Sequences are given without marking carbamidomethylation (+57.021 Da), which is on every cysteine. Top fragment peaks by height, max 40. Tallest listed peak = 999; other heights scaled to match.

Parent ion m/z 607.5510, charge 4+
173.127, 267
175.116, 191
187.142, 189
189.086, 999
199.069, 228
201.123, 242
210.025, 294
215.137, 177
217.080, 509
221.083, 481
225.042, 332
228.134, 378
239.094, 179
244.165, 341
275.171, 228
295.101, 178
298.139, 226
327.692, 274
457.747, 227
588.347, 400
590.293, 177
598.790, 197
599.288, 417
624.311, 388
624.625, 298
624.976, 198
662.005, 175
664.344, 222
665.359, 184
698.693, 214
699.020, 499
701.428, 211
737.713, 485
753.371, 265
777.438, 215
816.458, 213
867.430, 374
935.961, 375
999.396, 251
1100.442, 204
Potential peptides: {"DTVQIHDITGKDCQDIANKGAK": 0.90}
Modifications: only the fixed ones; Calculated monoisotopic mass: 2426.1860 Da; Precursor error: -4.6 ppm; Share of listed intensity explained: 48%; Cleavages seen: 9 of 21; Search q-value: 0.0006; Residues the ladder does not order: D1-T2, V3-Q4, D7-I8, T9-Q14, A17-K19, G20-K22
Explained peaks:
- a2, 189.086
- b2, 217.080
- y20^3, 737.713
- y6, 588.347
- y17^3, 624.311
- int. VQ, 228.134
- y17^2, 935.961
- y16^2, 867.430
- y14^2, 753.371
- y2-NH3, 201.123
- y3, 275.171
- b2-H2O, 199.069
- b3-H2O, 298.139
- y8, 816.458
- y7, 701.428
- y18^3, 662.005

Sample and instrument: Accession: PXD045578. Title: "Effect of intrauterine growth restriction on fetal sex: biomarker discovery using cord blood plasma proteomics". The sample material stems from Homo sapiens. Experimental condition: material: cord blood plasma. The digest was prepared with trypsin. Note that the data were acquired on Orbitrap Fusion Lumos with HCD fragmentation.